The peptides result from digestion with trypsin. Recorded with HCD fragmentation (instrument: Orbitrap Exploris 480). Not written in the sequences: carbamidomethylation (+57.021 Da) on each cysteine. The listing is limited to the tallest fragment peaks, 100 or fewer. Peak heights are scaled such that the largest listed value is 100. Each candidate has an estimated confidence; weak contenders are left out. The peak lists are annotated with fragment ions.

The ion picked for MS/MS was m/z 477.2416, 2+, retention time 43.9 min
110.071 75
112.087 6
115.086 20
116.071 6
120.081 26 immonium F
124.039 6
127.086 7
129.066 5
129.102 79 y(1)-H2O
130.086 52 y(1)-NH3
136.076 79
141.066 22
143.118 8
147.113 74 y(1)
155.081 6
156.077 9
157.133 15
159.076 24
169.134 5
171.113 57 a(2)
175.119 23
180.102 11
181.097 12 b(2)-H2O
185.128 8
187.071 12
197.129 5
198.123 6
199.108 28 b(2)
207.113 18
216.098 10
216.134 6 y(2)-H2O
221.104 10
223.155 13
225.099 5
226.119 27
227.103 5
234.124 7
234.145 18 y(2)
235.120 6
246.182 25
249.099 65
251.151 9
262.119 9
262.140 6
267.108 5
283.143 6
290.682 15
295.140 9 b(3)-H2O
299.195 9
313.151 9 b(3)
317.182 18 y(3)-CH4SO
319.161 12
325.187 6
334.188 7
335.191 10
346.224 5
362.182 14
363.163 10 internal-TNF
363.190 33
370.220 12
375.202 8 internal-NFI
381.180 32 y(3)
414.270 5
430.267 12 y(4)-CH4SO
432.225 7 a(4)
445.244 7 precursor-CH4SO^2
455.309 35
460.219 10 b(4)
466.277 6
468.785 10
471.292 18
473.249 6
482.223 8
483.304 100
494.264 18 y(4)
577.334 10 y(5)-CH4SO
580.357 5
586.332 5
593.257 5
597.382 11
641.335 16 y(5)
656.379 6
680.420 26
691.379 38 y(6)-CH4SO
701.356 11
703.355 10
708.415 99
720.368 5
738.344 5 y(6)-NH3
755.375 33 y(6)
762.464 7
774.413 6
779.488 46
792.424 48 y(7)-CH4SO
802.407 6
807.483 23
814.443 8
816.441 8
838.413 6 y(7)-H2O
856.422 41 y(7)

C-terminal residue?
The residue is lysine (K).

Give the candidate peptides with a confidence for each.
1. PTNFIM(+15.99)SK | 99%

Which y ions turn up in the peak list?
y1, y2, y3, y4, y5, y6 and y7.